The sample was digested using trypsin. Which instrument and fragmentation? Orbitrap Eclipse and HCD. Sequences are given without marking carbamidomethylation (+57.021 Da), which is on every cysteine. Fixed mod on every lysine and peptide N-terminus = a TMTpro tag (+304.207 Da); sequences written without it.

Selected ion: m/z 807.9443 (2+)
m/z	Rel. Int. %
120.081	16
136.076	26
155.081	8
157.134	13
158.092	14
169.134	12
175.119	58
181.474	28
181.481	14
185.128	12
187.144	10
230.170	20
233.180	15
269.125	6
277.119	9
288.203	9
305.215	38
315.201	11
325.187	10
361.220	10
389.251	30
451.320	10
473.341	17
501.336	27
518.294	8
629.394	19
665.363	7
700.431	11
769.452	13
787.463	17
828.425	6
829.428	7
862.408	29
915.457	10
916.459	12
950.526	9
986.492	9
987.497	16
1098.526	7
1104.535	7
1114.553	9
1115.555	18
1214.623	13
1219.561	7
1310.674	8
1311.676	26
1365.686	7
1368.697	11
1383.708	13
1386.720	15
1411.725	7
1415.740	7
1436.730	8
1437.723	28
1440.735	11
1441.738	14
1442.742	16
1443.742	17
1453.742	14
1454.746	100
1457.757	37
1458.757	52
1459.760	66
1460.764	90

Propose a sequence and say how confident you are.
1. PVQASYFETLR | high

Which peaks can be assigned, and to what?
{"175.119": "y1", "305.215": "intact tag", "389.251": "y3", "501.336": "b2", "136.076": "imm Y", "629.394": "b3", "473.341": "a2", "787.463": "b5", "120.081": "imm F", "158.092": "y1-NH3", "769.452": "b5-H2O", "916.459": "y7 13C", "700.431": "b4", "915.457": "y7", "1114.553": "y9", "986.492": "y8", "950.526": "b6", "288.203": "y2", "518.294": "y4", "665.363": "y5", "828.425": "y6"}

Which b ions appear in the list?
b2, b3, b4, b5 and b6.

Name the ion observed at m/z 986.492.
m/z 986.492 is due to y8, that is, the last 8 residues (ASYFETLR), charge 1+.

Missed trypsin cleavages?
None.